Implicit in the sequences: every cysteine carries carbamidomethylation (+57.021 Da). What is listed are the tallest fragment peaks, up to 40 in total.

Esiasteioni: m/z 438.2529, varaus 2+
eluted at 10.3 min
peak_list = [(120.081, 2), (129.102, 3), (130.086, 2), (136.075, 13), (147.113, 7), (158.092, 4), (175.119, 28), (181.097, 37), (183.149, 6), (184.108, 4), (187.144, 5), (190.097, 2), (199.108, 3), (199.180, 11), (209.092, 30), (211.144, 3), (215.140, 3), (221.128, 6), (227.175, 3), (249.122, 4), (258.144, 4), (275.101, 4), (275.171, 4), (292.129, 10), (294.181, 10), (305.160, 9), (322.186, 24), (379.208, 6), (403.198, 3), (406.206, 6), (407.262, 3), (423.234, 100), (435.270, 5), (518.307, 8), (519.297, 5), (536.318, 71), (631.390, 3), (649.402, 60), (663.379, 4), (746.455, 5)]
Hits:
#1 EPLLTFR	firm
Formula: C41H66N10O11
Precursor mass error: -0.0 ppm
Matched intensity: 77%
Bonds covered: 6 of 6
Precursor neutral mass: 874.491 Da
Marked peaks: 120.081: immonium F | 158.092: y(1)-NH3 | 175.119: y(1) | 183.149: int. PL-CO | 187.144: int. LT-CO | 199.108: a(2) | 199.180: int. LL-CO | 209.092: b(2)-H2O | 211.144: int. PL | 215.140: int. LT | 221.128: int. TF-CO | 227.175: int. LL | 249.122: int. TF | 305.160: y(2)-NH3 | 322.186: y(2) | 406.206: y(3)-NH3 | 423.234: y(3) | 518.307: y(4)-H2O | 519.297: y(4)-NH3 | 536.318: y(4) | 631.390: y(5)-H2O | 649.402: y(5) | 746.455: y(6)

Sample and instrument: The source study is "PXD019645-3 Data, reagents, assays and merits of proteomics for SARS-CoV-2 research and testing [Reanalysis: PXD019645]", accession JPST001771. The sample: material: cells. Digestion protease: trypsin. What were the spectra measured on? Orbitrap Fusion Lumos.